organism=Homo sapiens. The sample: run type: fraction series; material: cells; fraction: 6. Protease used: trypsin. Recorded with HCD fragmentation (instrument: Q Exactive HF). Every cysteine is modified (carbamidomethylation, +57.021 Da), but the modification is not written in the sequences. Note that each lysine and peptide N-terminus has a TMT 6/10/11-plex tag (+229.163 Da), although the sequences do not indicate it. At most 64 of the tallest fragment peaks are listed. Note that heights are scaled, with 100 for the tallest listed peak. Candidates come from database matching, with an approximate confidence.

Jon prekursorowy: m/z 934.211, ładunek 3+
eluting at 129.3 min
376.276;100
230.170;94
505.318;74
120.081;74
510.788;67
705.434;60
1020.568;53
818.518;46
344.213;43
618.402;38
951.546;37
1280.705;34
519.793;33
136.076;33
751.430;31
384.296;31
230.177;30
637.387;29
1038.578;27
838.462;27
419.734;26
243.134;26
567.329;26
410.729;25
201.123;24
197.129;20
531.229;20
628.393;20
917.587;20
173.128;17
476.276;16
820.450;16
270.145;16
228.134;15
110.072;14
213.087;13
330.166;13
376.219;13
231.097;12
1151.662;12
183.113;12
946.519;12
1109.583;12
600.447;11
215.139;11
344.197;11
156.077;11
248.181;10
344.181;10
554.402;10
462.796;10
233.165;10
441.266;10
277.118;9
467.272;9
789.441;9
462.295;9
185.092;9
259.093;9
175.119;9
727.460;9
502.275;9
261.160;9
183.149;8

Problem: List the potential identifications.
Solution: NPPVNSLSLEFLTELVISLEK
Posterior probability: 99%

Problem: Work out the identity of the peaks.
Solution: 376.28 = y1, 505.32 = y2, 618.40 = y3, 705.43 = y4, 818.52 = y5, 917.59 = y6, 344.21 = b1, 441.27 = b2, 637.39 = b4, 751.43 = b5, 838.46 = b6, 951.55 = b7, 1038.58 = b8, 1151.66 = b9, 1280.71 = b10, 820.45 = b6-H2O, 1020.57 = b8-H2O, 173.13 = internal SL-CO, 183.11 = internal SL-H2O, 197.13 = internal PV, 201.12 = internal SL, 213.09 = internal TE-H2O, 215.14 = internal LT, 231.10 = internal TE, 233.17 = internal FL-CO, 243.13 = internal LE, 261.16 = internal FL, 277.12 = internal EF, 330.17 = internal SLE, 344.18 = internal LTE, 120.08 = imm(F), 230.17 = intact tag

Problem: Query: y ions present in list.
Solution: y1, y2, y3, y4, y5 and y6.